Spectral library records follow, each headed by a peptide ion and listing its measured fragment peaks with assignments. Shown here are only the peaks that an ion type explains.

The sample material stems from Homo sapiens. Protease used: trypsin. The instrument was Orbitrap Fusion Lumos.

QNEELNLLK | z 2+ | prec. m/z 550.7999
	129.102 = 34 y1-18
	130.086 = 28 y1-17
	147.112 = 58 y1
	225.097 = 12 b2-18
	226.082 = 31 b2-17
	228.134 = 15 int. LN
	260.196 = 49 y2
	341.218 = 14 int. LNL
	355.124 = 23 b3-17
	373.281 = 22 y3
	484.168 = 17 b4-17
	487.324 = 49 y4
	541.795 = 100 p-18^2
	600.408 = 59 y5
	710.310 = 40 b6-18
	729.449 = 37 y6
	823.395 = 39 b7-18
	858.493 = 47 y7
	936.475 = 15 b8-18
	972.533 = 19 y8
Confidence in the match: 99%

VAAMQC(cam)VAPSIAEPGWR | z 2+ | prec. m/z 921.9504
	171.112 = 12 b2
	175.119 = 9 y1
	242.150 = 24 b3
	260.106 = 12 int. MQ
	289.096 = 4 int. QC(cam)
	331.143 = 9 int. AMQ
	373.188 = 3 b4
	388.164 = 4 int. QC(cam)V
	402.178 = 6 int. AAMQ
	498.247 = 12 y4-17
	501.249 = 6 b5
	515.272 = 44 y4
	661.275 = 4 b6
	715.351 = 8 y6
	828.428 = 3 y7
	915.466 = 5 y8
	1012.519 = 100 y9
	1083.555 = 70 y10
	1182.624 = 28 y11
	1342.654 = 38 y12
	1453.694 = 6 y13-17
	1470.709 = 17 y13
Confidence in the match: 99%

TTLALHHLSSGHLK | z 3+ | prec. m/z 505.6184
	129.102 = 20 y1-18
	130.086 = 71 y1-17
	147.112 = 26 y1
	175.107 = 66 a2
	185.091 = 25 b2-18
	203.102 = 48 b2
	251.150 = 20 int. LH
	260.197 = 22 y2
	298.176 = 20 b3-18
	322.187 = 15 int. ALH
	435.272 = 11 int. LALH
	439.746 = 25 y8^2
	508.275 = 41 y9^2
	541.312 = 14 y5
	564.815 = 22 y10^2
	600.336 = 64 y11^2
	628.341 = 48 y6
	656.877 = 100 y12^2
	707.402 = 26 y13^2
	741.426 = 42 y7
	878.483 = 76 y8
Confidence in the match: 99%

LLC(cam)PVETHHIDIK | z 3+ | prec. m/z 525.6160
	133.043 = 41 immonium C(cam)
	147.113 = 47 y1
	199.180 = 100 a2
	227.175 = 35 b2
	260.197 = 73 y2
	357.160 = 16 int. C(cam)PV
	375.223 = 18 y3
	387.204 = 16 b3
	594.823 = 67 y10^2
	674.838 = 50 y11^2
	992.514 = 26 y8
Confidence in the match: 99%